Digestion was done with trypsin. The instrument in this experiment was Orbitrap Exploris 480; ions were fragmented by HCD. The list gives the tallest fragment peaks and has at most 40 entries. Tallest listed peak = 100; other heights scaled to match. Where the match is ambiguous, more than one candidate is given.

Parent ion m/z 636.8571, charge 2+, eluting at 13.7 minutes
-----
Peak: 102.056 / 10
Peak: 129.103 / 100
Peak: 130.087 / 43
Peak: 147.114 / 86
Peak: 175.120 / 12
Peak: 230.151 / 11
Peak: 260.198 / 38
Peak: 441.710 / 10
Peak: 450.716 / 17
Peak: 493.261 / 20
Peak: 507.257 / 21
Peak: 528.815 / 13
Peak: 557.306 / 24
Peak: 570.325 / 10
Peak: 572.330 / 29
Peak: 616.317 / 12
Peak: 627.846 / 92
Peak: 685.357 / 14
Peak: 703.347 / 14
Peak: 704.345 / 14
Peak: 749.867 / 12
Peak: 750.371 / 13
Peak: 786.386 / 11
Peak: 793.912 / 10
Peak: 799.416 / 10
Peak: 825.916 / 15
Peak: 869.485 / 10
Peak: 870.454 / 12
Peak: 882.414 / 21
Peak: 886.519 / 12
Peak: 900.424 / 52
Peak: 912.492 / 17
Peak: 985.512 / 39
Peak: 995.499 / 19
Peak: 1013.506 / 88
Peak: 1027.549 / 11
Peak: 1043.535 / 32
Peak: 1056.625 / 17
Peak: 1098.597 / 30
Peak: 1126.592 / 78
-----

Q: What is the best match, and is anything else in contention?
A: {"ESGLNRENLLK": "99%"}

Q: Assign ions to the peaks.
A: {"a1": 102.056, "y1-H2O": 129.103, "y1-NH3": 130.087, "y1": 147.114, "y2": 260.198, "b8-H2O^2": 441.710, "b8^2": 450.716, "b9^2": 507.257, "y9^2": 528.815, "y10^2": 572.330, "precursor-H2O^2": 627.846, "b7": 786.386, "y7-NH3": 869.485, "b8-H2O": 882.414, "y7": 886.519, "b8": 900.424, "a9": 985.512, "b9-H2O": 995.499, "b9": 1013.506, "y9": 1056.625, "a10": 1098.597, "b10": 1126.592}

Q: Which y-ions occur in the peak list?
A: y1, y2, y7, y9 and y10.

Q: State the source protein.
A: Chaperone protein ClpB (clpB, A0A8S0WGE1), residues 131 to 141.